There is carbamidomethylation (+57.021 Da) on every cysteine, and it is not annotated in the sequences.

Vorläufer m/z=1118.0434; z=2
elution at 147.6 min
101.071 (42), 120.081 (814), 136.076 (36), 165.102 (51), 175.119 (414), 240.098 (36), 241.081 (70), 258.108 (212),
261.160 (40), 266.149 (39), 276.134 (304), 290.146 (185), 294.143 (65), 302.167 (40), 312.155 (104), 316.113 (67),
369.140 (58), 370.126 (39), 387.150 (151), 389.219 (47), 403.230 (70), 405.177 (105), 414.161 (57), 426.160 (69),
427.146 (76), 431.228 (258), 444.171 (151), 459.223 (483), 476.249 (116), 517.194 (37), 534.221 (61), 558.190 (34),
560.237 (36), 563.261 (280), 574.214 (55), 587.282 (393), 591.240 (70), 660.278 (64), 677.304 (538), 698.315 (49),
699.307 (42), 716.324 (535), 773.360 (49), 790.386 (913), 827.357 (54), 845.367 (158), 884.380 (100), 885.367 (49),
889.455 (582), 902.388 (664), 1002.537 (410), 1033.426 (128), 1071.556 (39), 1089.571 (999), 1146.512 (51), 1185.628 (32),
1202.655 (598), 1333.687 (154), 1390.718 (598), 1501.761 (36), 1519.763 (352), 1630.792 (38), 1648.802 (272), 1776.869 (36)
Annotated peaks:
ion	m/z
y1	175.119
y2	290.146
y3	403.230
y4	563.261
y5	677.304
y6	790.386
y7	889.455
y8	1002.537
y9	1089.571
y10	1202.655
y11	1333.687
y12	1390.718
y13	1519.763
y14	1648.802
y15	1776.869
b3	312.155
b4	459.223
b5	587.282
b6	716.324
b7	845.367
b8	902.388
b9	1033.426
b10	1146.512
y5-NH3	660.278
y6-NH3	773.360
y9-H2O	1071.556
y10-NH3	1185.628
y13-H2O	1501.761
y14-H2O	1630.792
b3-H2O	294.143
b6-H2O	698.315
b7-H2O	827.357
b8-H2O	884.380
b8-NH3	885.367
a4	431.228
int. QE-H2O	240.098
int. QE	258.108
int. LF	261.160
int. FQ	276.134
int. EEG	316.113
int. QEE-H2O	369.140
int. QEE	387.150
int. LFQ	389.219
int. FQE	405.177
int. QEEG	444.171
int. SLFQ	476.249
int. FQEE	534.221
imm Q	101.071
imm F	120.081
Match: [Gln->pyro-Glu]-QSLFQEEGMLSLVLNCIDR (very strong)
Mods: cyclisation to pyroglutamate on the N-terminus
Chemical formula: C96H155N25O32S2
Monoisotopic mass: 2234.0711 Da
Precursor mass error: +0.5 ppm
Intensity explained: 94%
Protein: Ryanodine receptor 1 (Ryr1, E9PZQ0)
Taxon: Mus musculus
Residues the ladder does not order: Q1-L3

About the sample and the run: The sample was sourced from Mus musculus. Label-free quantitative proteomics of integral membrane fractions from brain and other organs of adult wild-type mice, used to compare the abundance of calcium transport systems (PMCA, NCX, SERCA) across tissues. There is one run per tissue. The sample: genotype: wild type; material: skeletal muscle; extract: integral membrane fraction (carbonate-extracted); time: adult. For digestion, trypsin was used.